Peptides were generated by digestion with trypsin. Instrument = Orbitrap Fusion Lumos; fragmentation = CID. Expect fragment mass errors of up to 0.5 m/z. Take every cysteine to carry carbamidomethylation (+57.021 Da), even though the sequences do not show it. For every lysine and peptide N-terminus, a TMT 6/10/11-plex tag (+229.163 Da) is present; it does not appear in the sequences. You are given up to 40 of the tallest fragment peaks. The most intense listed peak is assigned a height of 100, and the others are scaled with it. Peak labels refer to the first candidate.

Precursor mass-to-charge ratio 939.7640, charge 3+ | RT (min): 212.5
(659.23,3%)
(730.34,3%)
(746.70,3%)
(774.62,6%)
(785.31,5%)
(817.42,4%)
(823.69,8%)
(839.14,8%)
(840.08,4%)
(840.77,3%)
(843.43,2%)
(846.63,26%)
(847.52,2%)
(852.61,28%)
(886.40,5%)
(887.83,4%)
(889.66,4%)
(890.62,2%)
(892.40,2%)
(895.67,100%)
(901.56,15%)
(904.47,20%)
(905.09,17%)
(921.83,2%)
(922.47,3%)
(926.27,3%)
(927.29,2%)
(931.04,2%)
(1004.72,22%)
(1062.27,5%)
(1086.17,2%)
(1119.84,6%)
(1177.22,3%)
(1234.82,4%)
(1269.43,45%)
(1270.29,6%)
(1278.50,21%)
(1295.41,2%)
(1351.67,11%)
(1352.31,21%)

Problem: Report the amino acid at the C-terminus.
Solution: Proline, P.

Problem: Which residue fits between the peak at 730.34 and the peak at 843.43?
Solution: Delta = 113.09; match: leucine or isoleucine (L/I) (residue mass 113.08).

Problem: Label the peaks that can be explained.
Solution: 730.34: b(4)+, 843.43: b(5)+, 774.62: b(9)++, 839.14: b(10)++, 904.47: b(11)++, 1004.72: b(13)++, 1062.27: b(14)++, 1177.22: b(16)++, 1234.82: b(17)++, 1278.50: b(18)++, 1351.67: b(19)++, 895.67: b(11)-H2O++, 1269.43: b(18)-H2O++ or b(18)-NH3++

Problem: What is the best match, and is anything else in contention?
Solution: EQQDLEFAKEMAEDDDDSFP
Conf.: confident, 99%

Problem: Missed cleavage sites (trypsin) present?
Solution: Total missed: 1 (after K9).

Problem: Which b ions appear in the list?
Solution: b4, b5, b9, b10, b11, b13, b14, b16, b17, b18 and b19.

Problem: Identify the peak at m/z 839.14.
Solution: m/z 839.14 corresponds to b(10)++, i.e. the first 10 residues (EQQDLEFAKE), charge 2+.